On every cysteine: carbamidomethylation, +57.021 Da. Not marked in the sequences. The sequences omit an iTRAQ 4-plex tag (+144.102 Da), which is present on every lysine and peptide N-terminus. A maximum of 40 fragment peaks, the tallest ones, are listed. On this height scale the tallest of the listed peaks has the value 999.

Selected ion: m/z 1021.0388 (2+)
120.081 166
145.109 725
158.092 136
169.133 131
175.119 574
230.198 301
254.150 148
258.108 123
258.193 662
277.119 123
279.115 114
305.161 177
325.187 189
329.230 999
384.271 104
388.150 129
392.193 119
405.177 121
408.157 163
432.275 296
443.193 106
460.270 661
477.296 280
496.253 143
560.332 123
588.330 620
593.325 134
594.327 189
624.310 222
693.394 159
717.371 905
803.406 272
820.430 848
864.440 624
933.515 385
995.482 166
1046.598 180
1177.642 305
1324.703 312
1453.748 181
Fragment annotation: 120.081: Imm-F, 145.109: whole tag, 158.092: y1-NH3, 175.119: y1, 230.198: a1, 254.150: int. PVG, 258.108: int. QE, 258.193: b1, 277.119: int. EF, 279.115: int. FM, 305.161: y2-NH3, 325.187: int. PVGA, 329.230: b2, 392.193: y3-NH3, 405.177: int. QEF, 408.157: int. EFM, 432.275: a3, 460.270: b3, 496.253: y4, 560.332: a4, 588.330: b4, 624.310: y6, 717.371: b5, 803.406: y8-NH3, 820.430: y8, 864.440: b6, 933.515: y9, 995.482: b7, 1046.598: y10, 1177.642: y11, 1324.703: y12, 1453.748: y13
Suggested sequence: LAMQEFMILPVGASSFR
Estimated probability: 99%
Modified residues: only the fixed ones
Theoretical neutral mass: 2040.0658 Da
Error: -1.4 ppm
Share of listed intensity explained: 90%
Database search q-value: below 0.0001
Measured neutral mass: 2040.063 Da
Residues whose order the peaks leave open: P10-V11, G12-A13, S14-F16

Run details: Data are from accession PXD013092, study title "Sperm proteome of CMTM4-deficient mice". Sample source (organism): Mus musculus. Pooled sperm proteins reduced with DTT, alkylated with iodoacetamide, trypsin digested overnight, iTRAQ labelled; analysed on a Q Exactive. Recorded for this sample: material: sperm; itraq mix: Cmtm4 knockout and wild type. Peptides were produced with trypsin as the protease. The measurements were made on Q Exactive.